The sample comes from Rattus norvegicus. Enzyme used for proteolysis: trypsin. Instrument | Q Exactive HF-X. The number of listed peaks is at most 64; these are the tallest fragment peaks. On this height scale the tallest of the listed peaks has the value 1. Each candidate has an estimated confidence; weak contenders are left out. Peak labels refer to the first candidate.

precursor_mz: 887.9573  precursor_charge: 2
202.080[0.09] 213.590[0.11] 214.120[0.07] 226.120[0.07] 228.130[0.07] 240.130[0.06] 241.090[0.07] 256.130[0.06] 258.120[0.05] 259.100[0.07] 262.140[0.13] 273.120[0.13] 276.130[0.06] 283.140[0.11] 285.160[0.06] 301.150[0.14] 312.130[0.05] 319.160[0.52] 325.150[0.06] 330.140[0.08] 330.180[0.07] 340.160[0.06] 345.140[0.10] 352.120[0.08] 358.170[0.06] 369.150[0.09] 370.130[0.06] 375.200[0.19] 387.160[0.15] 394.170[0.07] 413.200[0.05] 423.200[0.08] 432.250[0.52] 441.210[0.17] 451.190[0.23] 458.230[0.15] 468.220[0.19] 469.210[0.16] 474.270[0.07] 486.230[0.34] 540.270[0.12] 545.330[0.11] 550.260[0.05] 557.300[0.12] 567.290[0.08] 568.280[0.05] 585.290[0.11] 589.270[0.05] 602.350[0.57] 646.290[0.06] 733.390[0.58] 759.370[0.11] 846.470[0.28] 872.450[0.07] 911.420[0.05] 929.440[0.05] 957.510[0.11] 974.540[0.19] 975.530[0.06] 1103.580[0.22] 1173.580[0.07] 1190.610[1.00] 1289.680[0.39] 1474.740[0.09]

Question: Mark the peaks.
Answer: 262.140 y2 | 319.160 y3 | 432.250 y4 | 545.330 y5 | 602.350 y6 | 733.390 y7 | 846.470 y8 | 974.540 y9 | 1103.580 y10 | 1190.610 y11 | 1289.680 y12 | 1474.740 y14 | 214.120 b3 | 301.150 b4 | 358.170 b5 | 486.230 b6 | 585.290 b7 | 929.440 b10 | 1173.580 b12 | 957.510 y9-NH3 | 283.140 b4-H2O | 340.160 b5-H2O | 468.220 b6-H2O | 469.210 b6-NH3 | 567.290 b7-H2O | 568.280 b7-NH3 | 911.420 b10-H2O | 330.180 a5 | 273.120 int. SGQ | 330.140 int. GSGQ | 345.140 int. SEQ

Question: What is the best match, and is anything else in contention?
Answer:
1) VGGSGQVSEQIMGLLGDK [very strong]